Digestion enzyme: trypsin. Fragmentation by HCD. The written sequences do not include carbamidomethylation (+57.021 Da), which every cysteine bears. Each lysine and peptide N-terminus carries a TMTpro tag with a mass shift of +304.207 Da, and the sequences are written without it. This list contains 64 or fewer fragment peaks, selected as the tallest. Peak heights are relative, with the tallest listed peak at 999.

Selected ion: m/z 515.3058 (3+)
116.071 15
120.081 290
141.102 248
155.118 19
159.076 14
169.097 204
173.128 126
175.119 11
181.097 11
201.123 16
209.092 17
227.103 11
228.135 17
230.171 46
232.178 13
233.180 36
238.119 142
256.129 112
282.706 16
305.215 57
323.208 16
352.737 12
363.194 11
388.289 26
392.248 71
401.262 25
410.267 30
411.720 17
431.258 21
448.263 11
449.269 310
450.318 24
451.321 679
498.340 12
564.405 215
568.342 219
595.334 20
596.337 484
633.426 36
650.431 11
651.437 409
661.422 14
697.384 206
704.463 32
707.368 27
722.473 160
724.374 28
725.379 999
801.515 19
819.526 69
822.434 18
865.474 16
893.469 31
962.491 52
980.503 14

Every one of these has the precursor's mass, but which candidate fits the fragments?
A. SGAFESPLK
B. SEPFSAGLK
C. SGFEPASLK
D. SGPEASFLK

Select C (SGFEPASLK). Ion matches (b and y): 6 for A, 5 for B, 14 for C and 6 for D.

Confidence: secure, 99%
Peak annotations: 120.081 imm(F) | 141.102 PA-CO internal | 159.076 AS internal | 169.097 PA internal | 173.128 SL-CO internal | 201.123 SL internal | 209.092 EP-H2O internal | 227.103 EP internal | 238.119 PAS-H2O internal | 256.129 PAS internal | 282.706 y2²⁺ | 305.215 cleaved tag | 352.737 y4-H2O²⁺ | 392.248 b1 | 401.262 y5-H2O²⁺ | 410.267 y5²⁺ | 431.258 b2-H2O | 449.269 b2 | 451.321 y1 | 564.405 y2 | 568.342 a3 | 596.337 b3 | 633.426 y3-H2O | 651.437 y3 | 697.384 a4 | 704.463 y4-H2O | 707.368 b4-H2O | 722.473 y4 | 725.379 b4 | 801.515 y5-H2O | 819.526 y5 | 822.434 b5 | 865.474 a6 | 893.469 b6 | 962.491 b7-H2O | 980.503 b7